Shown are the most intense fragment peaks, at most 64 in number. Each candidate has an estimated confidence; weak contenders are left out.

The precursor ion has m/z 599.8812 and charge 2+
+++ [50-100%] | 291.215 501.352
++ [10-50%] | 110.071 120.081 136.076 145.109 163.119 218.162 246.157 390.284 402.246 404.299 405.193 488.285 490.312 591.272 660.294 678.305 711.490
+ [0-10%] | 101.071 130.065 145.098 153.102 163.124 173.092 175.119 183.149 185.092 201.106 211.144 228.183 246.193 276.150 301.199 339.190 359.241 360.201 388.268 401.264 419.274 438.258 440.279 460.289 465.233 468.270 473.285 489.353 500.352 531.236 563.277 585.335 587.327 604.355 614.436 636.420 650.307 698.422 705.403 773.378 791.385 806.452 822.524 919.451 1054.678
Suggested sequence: (itraq4)-TLEPIPLK(itraq4)
Est. probability: 0.90
Modifications: an iTRAQ 4-plex tag on the N-terminus and an iTRAQ 4-plex tag on K8 | Calculated monoisotopic mass: 1197.7576 Da | Precursor mass error: -8.2 ppm | Intensity explained: 46% | Backbone bonds with an ion: 7 of 7 | Protein: UBX domain-containing protein 11 (Ubxn11, Q9D572) | Measured neutral mass: 1197.748 Da | Order not shown by the fragments: none
Peak annotations:
145.109,whole tag
183.149,int. PI-CO
211.144,int. PI
218.162,a1
246.157,b1
291.215,y1
359.241,b2
404.299,y2
460.289,a3
488.285,b3
501.352,y3
585.335,b4
614.436,y4
698.422,b5
711.490,y5
822.524,y6-H2O

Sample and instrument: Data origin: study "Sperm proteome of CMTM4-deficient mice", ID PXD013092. Species sampled: Mus musculus. Sample details: material: sperm; itraq mix: Cmtm4 knockout and wild type. Proteins were cut into peptides with trypsin. Instrument: Q Exactive.